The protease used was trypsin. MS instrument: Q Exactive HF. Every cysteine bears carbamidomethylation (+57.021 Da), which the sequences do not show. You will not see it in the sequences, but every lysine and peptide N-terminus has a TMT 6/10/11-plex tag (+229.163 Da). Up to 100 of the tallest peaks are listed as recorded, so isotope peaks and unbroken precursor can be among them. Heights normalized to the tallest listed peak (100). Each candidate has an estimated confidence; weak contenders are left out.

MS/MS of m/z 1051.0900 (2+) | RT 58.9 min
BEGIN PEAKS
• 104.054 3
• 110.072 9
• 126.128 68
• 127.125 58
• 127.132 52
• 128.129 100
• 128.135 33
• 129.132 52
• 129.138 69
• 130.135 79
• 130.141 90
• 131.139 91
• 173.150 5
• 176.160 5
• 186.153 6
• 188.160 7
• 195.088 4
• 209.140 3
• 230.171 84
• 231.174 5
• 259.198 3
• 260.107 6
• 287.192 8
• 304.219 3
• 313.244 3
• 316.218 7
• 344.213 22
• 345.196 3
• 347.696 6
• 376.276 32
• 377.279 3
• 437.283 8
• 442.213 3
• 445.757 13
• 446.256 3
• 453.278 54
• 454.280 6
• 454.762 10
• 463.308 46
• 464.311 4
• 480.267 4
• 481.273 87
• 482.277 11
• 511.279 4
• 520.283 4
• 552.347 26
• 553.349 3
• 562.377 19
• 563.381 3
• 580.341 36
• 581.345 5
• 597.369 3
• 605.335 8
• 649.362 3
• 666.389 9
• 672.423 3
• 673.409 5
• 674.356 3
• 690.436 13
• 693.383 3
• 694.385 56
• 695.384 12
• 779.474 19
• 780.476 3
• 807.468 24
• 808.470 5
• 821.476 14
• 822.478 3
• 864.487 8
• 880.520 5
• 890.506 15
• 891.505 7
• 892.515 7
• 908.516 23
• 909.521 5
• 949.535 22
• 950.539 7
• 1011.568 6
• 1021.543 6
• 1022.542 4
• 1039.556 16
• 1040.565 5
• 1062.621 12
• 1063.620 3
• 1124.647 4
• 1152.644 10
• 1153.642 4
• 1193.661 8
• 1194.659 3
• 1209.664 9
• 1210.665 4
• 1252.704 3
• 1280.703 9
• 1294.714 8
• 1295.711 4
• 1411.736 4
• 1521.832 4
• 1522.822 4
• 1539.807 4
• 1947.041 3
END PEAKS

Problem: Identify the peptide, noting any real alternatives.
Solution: GGHVNLTMLGAMQVSK
Estimated confidence: near certain

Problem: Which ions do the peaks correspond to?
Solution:
| m/z | ion |
|---|---|
| 376.276 | y1 |
| 463.308 | y2 |
| 562.377 | y3 |
| 690.436 | y4 |
| 821.476 | y5 |
| 892.515 | y6 |
| 949.535 | y7 |
| 1062.621 | y8 |
| 1193.661 | y9 |
| 1294.714 | y10 |
| 1521.832 | y12 |
| 287.192 | b1 |
| 344.213 | b2 |
| 481.273 | b3 |
| 580.341 | b4 |
| 694.385 | b5 |
| 807.468 | b6 |
| 908.516 | b7 |
| 1039.556 | b8 |
| 520.283 | b8²⁺ |
| 1152.644 | b9 |
| 1209.664 | b10 |
| 605.335 | b10²⁺ |
| 1280.703 | b11 |
| 1411.736 | b12 |
| 1539.807 | b13 |
| 672.423 | y4-H2O |
| 673.409 | y4-NH3 |
| 890.506 | b7-H2O |
| 1021.543 | b8-H2O |
| 511.279 | b8-H2O²⁺ |
| 259.198 | a1 |
| 316.218 | a2 |
| 453.278 | a3 |
| 552.347 | a4 |
| 666.389 | a5 |
| 779.474 | a6 |
| 880.520 | a7 |
| 1011.568 | a8 |
| 1124.647 | a9 |
| 1252.704 | a11 |
| 195.088 | internal GH |
| 260.107 | internal MQ |
| 104.054 | immonium M |
| 110.072 | immonium H |
| 230.171 | tag ion |
| 126.128 | tag reporter |
| 127.125 | tag reporter |
| 127.132 | tag reporter |
| 128.129 | tag reporter |
| 128.135 | tag reporter |
| 129.132 | tag reporter |
| 129.138 | tag reporter |
| 130.135 | tag reporter |
| 130.141 | tag reporter |
| 131.139 | tag reporter |
| 231.174 | tag ion isotope |
| 377.279 | y1 isotope |
| 454.280 | a3 isotope |
| 464.311 | y2 isotope |
| 482.277 | b3 isotope |
| 553.349 | a4 isotope |
| 563.381 | y3 isotope |
| 581.345 | b4 isotope |
| 695.384 | b5 isotope |
| 780.476 | a6 isotope |
| 808.470 | b6 isotope |
| 822.478 | y5 isotope |
| 891.505 | b7-H2O isotope |
| 909.521 | b7 isotope |
| 950.539 | y7 isotope |
| 1022.542 | b8-H2O isotope |
| 1040.565 | b8 isotope |
| 1063.620 | y8 isotope |
| 1153.642 | b9 isotope |
| 1194.659 | y9 isotope |
| 1210.665 | b10 isotope |
| 1295.711 | y10 isotope |

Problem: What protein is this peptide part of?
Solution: Succinyl-CoA:3-ketoacid coenzyme A transferase 1, mitochondrial (Oxct1, Q9D0K2), residues 391 to 406.

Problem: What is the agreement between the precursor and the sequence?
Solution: Calculation gives m/z 1051.0867, hence an error of +3.1 ppm.

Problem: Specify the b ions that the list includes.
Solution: b1, b2, b3, b4, b5, b6, b7, b8, b9, b10, b11, b12 and b13.

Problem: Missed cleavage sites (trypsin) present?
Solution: Zero.